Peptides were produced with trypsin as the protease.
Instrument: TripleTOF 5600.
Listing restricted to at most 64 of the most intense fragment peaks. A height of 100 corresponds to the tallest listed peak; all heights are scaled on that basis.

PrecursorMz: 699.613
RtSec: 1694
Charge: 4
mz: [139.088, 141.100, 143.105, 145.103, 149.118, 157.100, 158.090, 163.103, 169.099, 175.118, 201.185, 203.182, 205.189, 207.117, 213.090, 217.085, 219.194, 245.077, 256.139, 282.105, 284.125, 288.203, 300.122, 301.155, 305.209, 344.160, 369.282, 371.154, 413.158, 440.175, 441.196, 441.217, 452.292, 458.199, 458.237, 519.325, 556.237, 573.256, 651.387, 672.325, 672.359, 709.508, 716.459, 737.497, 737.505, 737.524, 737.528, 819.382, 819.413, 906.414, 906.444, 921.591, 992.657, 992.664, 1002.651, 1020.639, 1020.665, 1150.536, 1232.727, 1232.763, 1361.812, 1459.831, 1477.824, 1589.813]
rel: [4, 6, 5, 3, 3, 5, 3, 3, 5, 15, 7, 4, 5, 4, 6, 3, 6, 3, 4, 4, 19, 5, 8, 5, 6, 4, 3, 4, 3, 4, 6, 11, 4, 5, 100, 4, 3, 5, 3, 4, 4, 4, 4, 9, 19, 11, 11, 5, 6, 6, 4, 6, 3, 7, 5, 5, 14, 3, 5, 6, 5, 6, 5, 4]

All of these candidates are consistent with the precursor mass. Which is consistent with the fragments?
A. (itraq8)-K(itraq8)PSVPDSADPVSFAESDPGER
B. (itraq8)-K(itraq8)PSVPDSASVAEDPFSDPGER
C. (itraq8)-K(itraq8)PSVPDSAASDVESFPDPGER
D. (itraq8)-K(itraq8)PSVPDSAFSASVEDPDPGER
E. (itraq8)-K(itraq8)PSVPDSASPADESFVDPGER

Final answer: E, (itraq8)-K(itraq8)PSVPDSASPADESFVDPGER.

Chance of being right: 99%
Assigned peaks:
158.090	y1-NH3+
175.118	y1+
245.077	int DE
284.125	int PAD
305.209	whole tag
344.160	y3-NH3+
371.154	int PDSA
441.217	y4-NH3+
452.292	b3-H2O++
458.237	y4+
556.237	y5-NH3+
573.256	y5+
651.387	b7-H2O++
672.325	y6+
709.508	a1+
737.505	b1+
819.413	y7+
906.444	y8+
921.591	b3+
992.664	a4+
1002.651	b4-H2O+
1020.665	b4+
1232.763	b6+
1459.831	b9-H2O+
1477.824	b9+